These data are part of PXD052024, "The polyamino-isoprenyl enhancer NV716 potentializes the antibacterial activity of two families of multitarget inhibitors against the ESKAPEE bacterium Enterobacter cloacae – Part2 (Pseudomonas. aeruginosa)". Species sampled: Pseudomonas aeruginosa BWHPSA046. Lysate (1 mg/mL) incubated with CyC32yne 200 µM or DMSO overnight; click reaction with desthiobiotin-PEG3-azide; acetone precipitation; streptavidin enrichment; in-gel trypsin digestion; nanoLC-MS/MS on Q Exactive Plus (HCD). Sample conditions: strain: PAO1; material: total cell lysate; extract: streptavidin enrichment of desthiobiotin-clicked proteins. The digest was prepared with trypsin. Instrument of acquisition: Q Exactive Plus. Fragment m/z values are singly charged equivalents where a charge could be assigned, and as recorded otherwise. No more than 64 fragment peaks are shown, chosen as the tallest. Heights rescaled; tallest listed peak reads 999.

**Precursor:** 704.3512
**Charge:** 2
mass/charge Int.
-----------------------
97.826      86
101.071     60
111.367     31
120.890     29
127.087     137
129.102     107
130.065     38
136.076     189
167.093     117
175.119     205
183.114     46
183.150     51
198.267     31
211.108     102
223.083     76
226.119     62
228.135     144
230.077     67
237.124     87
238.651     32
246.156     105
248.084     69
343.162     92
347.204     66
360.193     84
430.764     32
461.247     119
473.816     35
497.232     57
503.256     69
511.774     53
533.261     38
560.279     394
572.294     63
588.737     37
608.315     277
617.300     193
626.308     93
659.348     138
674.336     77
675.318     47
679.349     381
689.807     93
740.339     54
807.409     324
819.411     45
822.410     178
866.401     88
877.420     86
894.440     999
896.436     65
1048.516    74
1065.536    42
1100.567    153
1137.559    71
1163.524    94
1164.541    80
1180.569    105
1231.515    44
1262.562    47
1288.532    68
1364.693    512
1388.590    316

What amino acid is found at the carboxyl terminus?
R, that is, arginine.

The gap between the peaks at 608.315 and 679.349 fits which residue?
Between the peaks lies a gap of 71.034, matching alanine (A), for which the residue mass is 71.037.

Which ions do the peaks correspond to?
175.119: y1 +R; 246.156: y2 +A; 347.204: y3 +T; 461.247: y4 +N; 608.315: y5 +F; 679.349: y6 +A; 807.409: y7 +Q; 894.440: y8 +S; 1065.536: y9 +K[Carbamyl]; 1180.569: y10 +D; 228.135: b2 +IN; 343.162: b3 +D; 617.300: b11++; 877.420: y8-NH3; 1048.516: y9-NH3; 211.108: b2-NH3; 497.232: b4-NH3; 230.077: internal ND; 101.071: Q immonium

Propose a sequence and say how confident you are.
1. INDK[Carbamyl]SQAFNTAR: strong